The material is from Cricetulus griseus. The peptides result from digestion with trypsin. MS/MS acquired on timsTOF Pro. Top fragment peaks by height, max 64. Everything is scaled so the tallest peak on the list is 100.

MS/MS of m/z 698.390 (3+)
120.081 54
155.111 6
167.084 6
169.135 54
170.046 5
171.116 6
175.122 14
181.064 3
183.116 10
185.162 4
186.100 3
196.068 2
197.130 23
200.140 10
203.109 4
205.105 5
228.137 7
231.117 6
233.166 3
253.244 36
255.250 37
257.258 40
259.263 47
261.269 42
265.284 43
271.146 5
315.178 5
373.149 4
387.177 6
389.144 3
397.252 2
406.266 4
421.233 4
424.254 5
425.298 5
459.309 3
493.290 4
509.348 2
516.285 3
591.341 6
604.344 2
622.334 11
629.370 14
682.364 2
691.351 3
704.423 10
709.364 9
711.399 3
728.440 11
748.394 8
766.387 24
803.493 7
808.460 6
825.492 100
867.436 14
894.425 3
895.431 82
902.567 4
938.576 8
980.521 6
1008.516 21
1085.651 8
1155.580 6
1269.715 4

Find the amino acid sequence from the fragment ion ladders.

In neutral form, the 3+ precursor at m/z 698.390 has a mass of 2092.148 Da.

The y series goes from the C-terminus, and its starting value is water plus a proton (19.018):
y1 175.122: +156.104 = R
y? 516.285: +341.163 = residues left unassigned
y? 629.370: +113.085 = L/I
y? 728.440: +99.070 = V
y? 825.492: +97.052 = P
y? 938.576: +113.084 = L/I
y? 1085.651: +147.075 = F
Interval from the last y ion to the full peptide (MH+): 1007.50 = residues left unassigned

From a start of one proton (1.007), the b ions read from the N-terminal end:
b1 406.266: +405.259 = T with the terminal +304.21
b2 493.290: +87.024 = S
b3 622.334: +129.044 = E
b4 709.364: +87.030 = S
b5 766.387: +57.023 = G
b6 895.431: +129.044 = E
b7 1008.516: +113.085 = L/I
b8 1155.580: +147.064 = F

Reading, N- to C-terminus: [+304.2071]-TSESGELFLPVL(341.163 Da)R (unresolved stretches are given as masses). I and L are not distinguished.

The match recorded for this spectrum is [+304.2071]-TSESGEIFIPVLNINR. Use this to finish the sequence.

341.163 = NIN (calculated 341.170)
Whole peptide: calculated 2092.149 Da, measured 2092.148.

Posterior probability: 99%
Annotated peaks: [(120.081, "immonium F"), (169.135, "int(PV-CO)"), (175.122, "y1+"), (197.130, "int(PV)"), (406.266, "b1+"), (424.254, "int(PVLN)"), (493.290, "b2+"), (516.285, "y4+"), (622.334, "b3+"), (629.370, "y5+"), (691.351, "b4-H2O+"), (709.364, "b4+"), (728.440, "y6+"), (766.387, "b5+"), (808.460, "y7-NH3+"), (825.492, "y7+"), (867.436, "a6+"), (895.431, "b6+"), (938.576, "y8+"), (980.521, "a7+"), (1008.516, "b7+"), (1085.651, "y9+"), (1155.580, "b8+")]